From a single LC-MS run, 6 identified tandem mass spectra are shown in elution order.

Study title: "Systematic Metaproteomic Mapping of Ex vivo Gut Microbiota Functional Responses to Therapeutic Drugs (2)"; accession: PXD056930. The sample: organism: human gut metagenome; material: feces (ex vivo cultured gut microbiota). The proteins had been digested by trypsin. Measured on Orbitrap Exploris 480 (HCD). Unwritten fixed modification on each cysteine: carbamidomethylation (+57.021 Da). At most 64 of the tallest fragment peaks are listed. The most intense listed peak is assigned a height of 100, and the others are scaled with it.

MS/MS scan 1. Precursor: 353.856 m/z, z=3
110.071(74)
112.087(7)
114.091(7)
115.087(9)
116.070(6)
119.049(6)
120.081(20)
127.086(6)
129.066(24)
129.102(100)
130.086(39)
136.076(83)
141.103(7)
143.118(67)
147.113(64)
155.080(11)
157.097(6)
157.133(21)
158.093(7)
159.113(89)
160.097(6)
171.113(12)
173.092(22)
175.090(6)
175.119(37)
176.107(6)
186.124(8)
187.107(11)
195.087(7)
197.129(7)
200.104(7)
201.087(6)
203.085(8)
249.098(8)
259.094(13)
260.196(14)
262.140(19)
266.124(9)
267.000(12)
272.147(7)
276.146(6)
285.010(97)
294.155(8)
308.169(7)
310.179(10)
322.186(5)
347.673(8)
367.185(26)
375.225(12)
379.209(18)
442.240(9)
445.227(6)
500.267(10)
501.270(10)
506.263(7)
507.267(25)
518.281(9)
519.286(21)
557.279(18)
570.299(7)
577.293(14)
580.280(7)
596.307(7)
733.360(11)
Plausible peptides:
- AVGVHQSAYK [highly likely]
Intensity explained: 41%; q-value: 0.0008; Order taken from the database: A1-V2, G3-V4, Q6-A8
Fragment matches: 129.10 y1-H2O+, 136.08 imm. Y, 110.07 imm. H, 143.12 a2+, 147.11 y1+, 130.09 y1-NH3+, 367.19 y6++, 171.11 b2+, 733.36 y6+, 310.18 y2+, 294.16 GVH internal, 596.31 y5+, 445.23 y8++

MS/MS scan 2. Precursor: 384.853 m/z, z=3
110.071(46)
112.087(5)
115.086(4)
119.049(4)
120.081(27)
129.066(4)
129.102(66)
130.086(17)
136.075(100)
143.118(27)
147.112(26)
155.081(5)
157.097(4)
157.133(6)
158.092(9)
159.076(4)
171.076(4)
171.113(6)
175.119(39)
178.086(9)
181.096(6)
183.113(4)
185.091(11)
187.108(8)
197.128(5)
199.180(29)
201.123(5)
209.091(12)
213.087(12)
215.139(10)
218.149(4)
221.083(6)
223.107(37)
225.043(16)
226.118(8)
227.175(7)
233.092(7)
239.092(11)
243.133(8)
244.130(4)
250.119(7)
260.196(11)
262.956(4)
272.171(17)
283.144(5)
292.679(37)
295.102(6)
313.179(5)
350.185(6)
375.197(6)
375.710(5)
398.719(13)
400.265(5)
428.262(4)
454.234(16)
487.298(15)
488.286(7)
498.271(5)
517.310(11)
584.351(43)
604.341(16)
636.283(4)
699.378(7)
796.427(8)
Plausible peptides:
- SYNYHINNK [highly likely]
Intensity explained: 36%; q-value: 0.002; Order taken from the database: S1-Y4
Fragment matches: 136.08 imm. Y, 129.10 y1-H2O+, 110.07 imm. H, 223.11 a2+, 147.11 y1+, 130.09 y1-NH3+, 233.09 b2-H2O+, 488.29 y4+, 375.20 y3+, 313.18 y5++, 244.13 y2-NH3+
Likely co-fragmented peptide: LIEPDPSKPR (3+, m/z 384.55): 175.12 y1+, 227.18 b2+, 272.17 y2+, 400.27 y3+, 487.30 y4+, 584.35 y5+, 699.38 y6+, 796.43 y7+

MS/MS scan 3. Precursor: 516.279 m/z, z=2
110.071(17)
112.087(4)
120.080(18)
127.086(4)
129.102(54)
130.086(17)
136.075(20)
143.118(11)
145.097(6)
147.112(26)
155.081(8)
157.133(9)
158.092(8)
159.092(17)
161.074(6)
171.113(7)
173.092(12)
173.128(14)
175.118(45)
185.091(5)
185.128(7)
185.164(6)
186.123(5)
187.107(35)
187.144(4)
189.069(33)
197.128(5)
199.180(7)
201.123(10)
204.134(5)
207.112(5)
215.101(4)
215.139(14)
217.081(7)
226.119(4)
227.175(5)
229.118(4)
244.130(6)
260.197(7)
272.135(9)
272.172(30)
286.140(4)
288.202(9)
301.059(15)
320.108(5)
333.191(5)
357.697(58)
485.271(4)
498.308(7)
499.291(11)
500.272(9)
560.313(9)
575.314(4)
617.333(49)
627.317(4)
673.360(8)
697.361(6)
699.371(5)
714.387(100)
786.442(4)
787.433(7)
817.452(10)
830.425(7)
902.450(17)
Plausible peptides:
- DVNKELWK [highly likely]
Intensity explained: 20%; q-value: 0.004; Order taken from the database: D1-V2, N3-K4, E5-L6
Fragment matches: 129.10 y1-H2O+, 187.11 a2+, 147.11 y1+, 130.09 y1-NH3+, 159.09 imm. W, 817.45 y6+, 699.37 b6+, 333.19 y2+, 575.31 y4+, 215.10 b2+
Likely co-fragmented peptide: MGMPGGNTIR (2+, m/z 517.25): 175.12 y1+, 189.07 b2+, 288.20 y2+, 320.11 b3+, 560.31 y5+, 617.33 y6+, 714.39 y7+, 902.45 y9+

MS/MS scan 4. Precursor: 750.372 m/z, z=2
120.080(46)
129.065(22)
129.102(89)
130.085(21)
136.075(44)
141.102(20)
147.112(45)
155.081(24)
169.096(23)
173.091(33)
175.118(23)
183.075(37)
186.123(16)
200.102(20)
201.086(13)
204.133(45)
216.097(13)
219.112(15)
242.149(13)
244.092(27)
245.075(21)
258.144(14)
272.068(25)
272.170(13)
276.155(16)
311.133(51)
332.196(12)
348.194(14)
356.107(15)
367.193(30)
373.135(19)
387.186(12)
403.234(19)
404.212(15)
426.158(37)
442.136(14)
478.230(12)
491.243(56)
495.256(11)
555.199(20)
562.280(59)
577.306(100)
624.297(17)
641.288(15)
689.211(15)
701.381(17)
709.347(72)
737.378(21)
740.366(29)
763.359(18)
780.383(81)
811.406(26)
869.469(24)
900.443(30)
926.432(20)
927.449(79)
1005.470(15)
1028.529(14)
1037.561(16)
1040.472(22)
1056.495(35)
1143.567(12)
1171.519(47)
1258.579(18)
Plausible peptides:
- AGIDDKYLEQYGK [almost certain]
Intensity explained: 26%; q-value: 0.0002; Order taken from the database: A1-G2
Fragment matches: 129.10 y1-H2O+, 147.11 y1+, 204.13 y2+, 136.08 imm. Y, 367.19 y3+, 900.44 y7+, 129.07 b2+, 130.09 y1-NH3+, 737.38 y6+, 1258.58 y10+, 763.36 b7+, 624.30 y5+, 186.12 y2-H2O+, 1028.53 y8+, 242.15 b3+, 1143.57 y9+, 478.23 y4-NH3+, 495.26 y4+

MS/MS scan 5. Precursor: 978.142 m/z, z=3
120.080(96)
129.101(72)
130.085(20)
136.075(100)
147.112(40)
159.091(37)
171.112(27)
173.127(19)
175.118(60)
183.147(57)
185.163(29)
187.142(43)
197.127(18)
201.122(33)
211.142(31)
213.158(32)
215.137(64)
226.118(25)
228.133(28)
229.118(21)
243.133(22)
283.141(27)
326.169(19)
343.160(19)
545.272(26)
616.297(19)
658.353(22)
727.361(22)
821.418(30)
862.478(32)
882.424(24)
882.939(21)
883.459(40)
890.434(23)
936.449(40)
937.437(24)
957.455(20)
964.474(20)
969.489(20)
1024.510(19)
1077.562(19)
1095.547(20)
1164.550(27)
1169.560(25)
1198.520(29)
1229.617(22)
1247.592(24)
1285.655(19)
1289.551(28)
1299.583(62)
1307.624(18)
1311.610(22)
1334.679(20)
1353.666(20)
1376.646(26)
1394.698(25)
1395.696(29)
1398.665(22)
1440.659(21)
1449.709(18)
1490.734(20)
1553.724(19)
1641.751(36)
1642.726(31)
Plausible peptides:
- LVEEGAQVSAGQPILEM[Oxidation]DLDYLNANAR [highly likely]
Intensity explained: 29%; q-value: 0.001; Order taken from the database: L1-V2, E3-Q7, V8-Q12, P13-I14, D18-L19, N23-A26
Fragment matches: 136.08 imm. Y, 175.12 y1+, 936.45 y8+, 213.16 b2+, 821.42 y7+, 185.16 a2+, 1164.55 y10+, 545.27 y5+, 1169.56 b12+, 937.44 y16-H2O++, 1247.59 y11-CH4SO+, 882.42 y15++, 727.36 b7+, 658.35 y6+, 1311.61 y11+, 1440.66 y12+, 1553.72 y13+, 1024.51 b11-NH3+

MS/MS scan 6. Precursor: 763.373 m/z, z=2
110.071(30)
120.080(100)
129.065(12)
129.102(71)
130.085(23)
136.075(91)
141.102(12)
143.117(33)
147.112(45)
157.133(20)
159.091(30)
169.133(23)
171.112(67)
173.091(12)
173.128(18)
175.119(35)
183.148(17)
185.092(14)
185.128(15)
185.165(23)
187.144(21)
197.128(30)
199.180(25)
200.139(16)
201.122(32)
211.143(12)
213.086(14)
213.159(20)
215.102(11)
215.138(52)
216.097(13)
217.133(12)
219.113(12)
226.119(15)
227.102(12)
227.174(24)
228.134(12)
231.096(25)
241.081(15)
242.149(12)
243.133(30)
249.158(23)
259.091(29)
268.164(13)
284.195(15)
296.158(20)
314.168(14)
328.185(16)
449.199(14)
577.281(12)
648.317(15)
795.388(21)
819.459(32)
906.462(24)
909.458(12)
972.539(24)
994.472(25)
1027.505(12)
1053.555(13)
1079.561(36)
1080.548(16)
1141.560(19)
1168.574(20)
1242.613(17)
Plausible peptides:
- ELAAFAQFASDLDK [highly likely]
Intensity explained: 29%; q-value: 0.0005; Order taken from the database: E1-L2, A6-Q7, S10-D13
Fragment matches: 120.08 imm. F, 129.10 y1-H2O+, 215.14 a2+, 147.11 y1+, 243.13 b2+, 994.47 y9+, 130.09 y1-NH3+, 795.39 y7+, 296.16 b3-H2O+, 1141.56 y10+, 648.32 y6+, 314.17 b3+, 577.28 y5+